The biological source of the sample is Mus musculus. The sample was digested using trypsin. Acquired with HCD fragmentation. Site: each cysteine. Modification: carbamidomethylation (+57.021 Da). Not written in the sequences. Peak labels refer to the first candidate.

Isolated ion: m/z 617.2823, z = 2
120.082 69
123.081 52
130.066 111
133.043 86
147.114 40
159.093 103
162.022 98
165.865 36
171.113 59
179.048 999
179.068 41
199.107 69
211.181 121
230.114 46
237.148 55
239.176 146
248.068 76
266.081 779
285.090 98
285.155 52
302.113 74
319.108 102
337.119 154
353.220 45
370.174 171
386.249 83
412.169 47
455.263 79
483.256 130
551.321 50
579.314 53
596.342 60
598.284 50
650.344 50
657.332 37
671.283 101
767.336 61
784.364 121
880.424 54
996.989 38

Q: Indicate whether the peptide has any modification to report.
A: Modifications to report: none.

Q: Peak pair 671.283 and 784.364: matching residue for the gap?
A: The spacing of 113.081 matches leucine or isoleucine (L/I), whose residue mass is 113.084.

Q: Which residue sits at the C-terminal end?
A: That is cysteine (C).

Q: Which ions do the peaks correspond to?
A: 133.043 -> imm. C(cam), 159.093 -> imm. W, 171.113 -> internal PT-CO, 179.048 -> y1, 199.107 -> internal PT, 248.068 -> y2-H2O, 266.081 -> y2, 285.155 -> internal GNL, 302.113 -> b2, 319.108 -> y3-H2O, 337.119 -> y3, 370.174 -> internal PTGN, 483.256 -> internal PTGNL, 596.342 -> internal PTGNLL, 671.283 -> b6, 767.336 -> b7-NH3, 784.364 -> b7, 880.424 -> b8-NH3

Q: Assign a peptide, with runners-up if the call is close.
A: WDPTGNLLASC, 0.99